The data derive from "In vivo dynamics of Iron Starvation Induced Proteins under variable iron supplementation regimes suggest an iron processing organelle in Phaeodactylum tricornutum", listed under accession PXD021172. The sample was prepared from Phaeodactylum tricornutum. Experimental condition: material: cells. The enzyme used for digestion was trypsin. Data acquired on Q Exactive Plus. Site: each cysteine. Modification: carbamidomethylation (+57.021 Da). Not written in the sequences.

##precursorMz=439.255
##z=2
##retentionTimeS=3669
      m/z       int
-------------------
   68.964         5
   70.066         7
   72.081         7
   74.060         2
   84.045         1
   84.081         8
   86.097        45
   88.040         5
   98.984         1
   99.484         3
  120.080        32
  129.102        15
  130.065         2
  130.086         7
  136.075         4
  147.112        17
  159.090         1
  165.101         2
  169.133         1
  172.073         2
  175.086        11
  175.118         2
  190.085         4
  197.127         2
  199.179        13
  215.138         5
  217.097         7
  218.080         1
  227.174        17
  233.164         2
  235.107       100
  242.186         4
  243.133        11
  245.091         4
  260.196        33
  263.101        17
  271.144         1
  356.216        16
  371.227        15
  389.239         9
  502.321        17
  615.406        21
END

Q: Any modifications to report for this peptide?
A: No modification to report.

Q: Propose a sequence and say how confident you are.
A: DFLIELK [99%]

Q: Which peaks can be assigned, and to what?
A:
147.112 y1
260.196 y2
389.239 y3
502.321 y4
615.406 y5
263.101 b2
129.102 y1-H2O
130.086 y1-NH3
242.186 y2-H2O
371.227 y3-H2O
245.091 b2-H2O
88.040 a1
235.107 a2
199.179 int LI-CO
215.138 int IE-CO
227.174 int LI
243.133 int IE
356.216 int LIE
84.045 imm E-H2O
84.081 imm K-NH3
86.097 imm L/I
120.080 imm F

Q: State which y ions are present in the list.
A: y1, y2, y3, y4 and y5.

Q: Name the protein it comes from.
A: Exportin-1 C-terminal domain-containing protein (PTTT1_LOCUS33301, A0A8J9TRF6), residues 129 to 135.